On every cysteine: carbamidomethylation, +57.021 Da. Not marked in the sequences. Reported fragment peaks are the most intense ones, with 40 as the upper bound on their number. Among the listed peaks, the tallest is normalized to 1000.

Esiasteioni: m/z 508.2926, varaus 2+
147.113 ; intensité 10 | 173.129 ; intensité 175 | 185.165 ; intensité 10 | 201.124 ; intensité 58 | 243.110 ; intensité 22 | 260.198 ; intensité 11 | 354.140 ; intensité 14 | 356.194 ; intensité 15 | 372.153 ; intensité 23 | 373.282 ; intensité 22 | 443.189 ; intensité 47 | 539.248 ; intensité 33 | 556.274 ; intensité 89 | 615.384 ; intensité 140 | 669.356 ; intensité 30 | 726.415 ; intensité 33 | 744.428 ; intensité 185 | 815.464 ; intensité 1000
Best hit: SLAENQLLK
Confidence: 0.99
Monoisotopic mass: 1014.5710 Da; Explained intensity: 92%; Bonds covered: 6 of 8; Source protein: Mimecan (OGN, P20774); Location: 173-181; Cleavage: one end was not made by the enzyme; Order not shown by the fragments: S1-L2, N5-Q6
What each peak is: 147.113 y1 | 173.129 a2 | 201.124 b2 | 243.110 internal-NQ | 260.198 y2 | 354.140 internal-ENQ-H2O | 356.194 internal-NQL | 372.153 internal-ENQ | 373.282 y3 | 443.189 internal-AENQ | 615.384 y5 | 726.415 y6-H2O | 744.428 y6 | 815.464 y7

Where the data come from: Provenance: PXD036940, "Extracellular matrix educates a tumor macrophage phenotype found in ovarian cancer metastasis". Taxon: Homo sapiens. Decellularized tissue sections; ECM enriched, solubilized in 8 M urea, reduced, alkylated, Lys-C and trypsin digested; label-free nanoUPLC-MS/MS (Orbitrap), Mascot search. Experimental condition: clinical group: ovarian cancer metastasis; extract: ECM enrichment, urea solubilization, trypsin digest. The digesting enzyme was trypsin. Note that the instrument was Q Exactive.